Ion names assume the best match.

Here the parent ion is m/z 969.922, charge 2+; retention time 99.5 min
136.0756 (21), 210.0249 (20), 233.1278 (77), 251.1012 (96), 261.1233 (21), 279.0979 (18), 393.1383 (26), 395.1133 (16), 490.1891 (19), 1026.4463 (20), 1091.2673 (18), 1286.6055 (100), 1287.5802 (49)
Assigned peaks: 1286.6055 = y_11, 279.0979 = b_2 +DY, 393.1383 = b_3 +N, 490.1891 = b_4 +P, 251.1012 = a_2, 233.1278 = internal PY-CO, 261.1233 = internal PY, 136.0756 = Imm-Y
Possible peptides:
1. DYNPYPYSDAINTYDK, 0.90
PTMs: none
Theoretical neutral mass: 1937.8319 Da
Cleavages seen: 4 of 15
Organism: Homo sapiens
Neutral mass: 1937.829 Da
Order not shown by the fragments: D1-Y2, P6-K16

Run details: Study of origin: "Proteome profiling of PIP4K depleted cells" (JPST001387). The biological material was derived from Homo sapiens. The sample: strain: U2OS; material: cells. Protease: trypsin. Instrument = Q Exactive.